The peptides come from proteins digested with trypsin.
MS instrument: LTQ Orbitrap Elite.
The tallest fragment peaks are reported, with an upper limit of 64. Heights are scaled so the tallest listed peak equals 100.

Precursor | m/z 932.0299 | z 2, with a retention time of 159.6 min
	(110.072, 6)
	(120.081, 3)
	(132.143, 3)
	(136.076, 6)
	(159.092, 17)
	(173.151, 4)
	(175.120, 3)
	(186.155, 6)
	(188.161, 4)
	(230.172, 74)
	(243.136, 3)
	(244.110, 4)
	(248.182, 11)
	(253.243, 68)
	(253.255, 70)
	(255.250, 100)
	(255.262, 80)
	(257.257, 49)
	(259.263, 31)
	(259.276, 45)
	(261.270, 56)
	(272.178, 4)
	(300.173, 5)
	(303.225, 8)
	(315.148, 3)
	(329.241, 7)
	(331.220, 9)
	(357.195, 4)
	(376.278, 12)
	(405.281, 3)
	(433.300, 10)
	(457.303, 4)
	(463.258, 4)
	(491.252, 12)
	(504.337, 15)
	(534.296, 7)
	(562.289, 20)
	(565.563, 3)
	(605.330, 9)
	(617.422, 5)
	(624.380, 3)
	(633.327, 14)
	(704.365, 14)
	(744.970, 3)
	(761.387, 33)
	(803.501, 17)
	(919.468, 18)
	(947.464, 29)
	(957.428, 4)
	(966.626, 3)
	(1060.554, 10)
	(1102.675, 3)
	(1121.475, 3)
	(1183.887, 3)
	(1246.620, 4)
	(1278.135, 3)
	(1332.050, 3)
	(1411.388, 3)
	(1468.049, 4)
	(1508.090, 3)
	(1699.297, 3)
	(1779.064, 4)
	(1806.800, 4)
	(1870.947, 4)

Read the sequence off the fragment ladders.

In neutral form, the 2+ precursor at m/z 932.0299 has a mass of 1862.045 Da.

y series, C-terminal residue first, counted from water plus a proton (19.018):
y1 376.278: +357.260 = K(+229.16)
y2 433.300: +57.022 = G
y3 504.337: +71.037 = A
y4 617.422: +113.085 = L/I
y5 803.501: +186.079 = W
y7 1102.675: +299.174 = a gap that could be L/I + W
The last y ion falls 760.38 short of MH+, which corresponds to a gap (residues unknown)

b ladder, starting at 1.007 for a proton, read from the N-terminus:
b1 331.220: +330.213 = T with the terminal +229.16
b2 491.252: +160.032 = C(+57.02)
b3 562.289: +71.037 = A
b4 633.327: +71.038 = A
b5 704.365: +71.038 = A
b6 761.387: +57.022 = G
b7 947.464: +186.077 = W
b8 1060.554: +113.090 = L/I

The peptide assignment is [TMT6plex]-TC[Carbamidomethyl]AAAGWIWIAGK[TMT6plex], for which the calculated mass is 1862.028 Da. Note that the steps do not separate L from I.

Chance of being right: 0.99
Ions assigned: 159.092 -> Imm-W, 230.172 -> intact tag, 303.225 -> a_1, 315.148 -> internal AGW, 331.220 -> b_1, 357.195 -> internal GWI, 376.278 -> y_1, 433.300 -> y_2, 463.258 -> a_2, 491.252 -> b_2, 504.337 -> y_3, 534.296 -> a_3, 562.289 -> b_3, 605.330 -> a_4, 617.422 -> y_4, 633.327 -> b_4, 704.365 -> b_5, 761.387 -> b_6, 803.501 -> y_5, 919.468 -> a_7, 947.464 -> b_7, 1060.554 -> b_8, 1102.675 -> y_7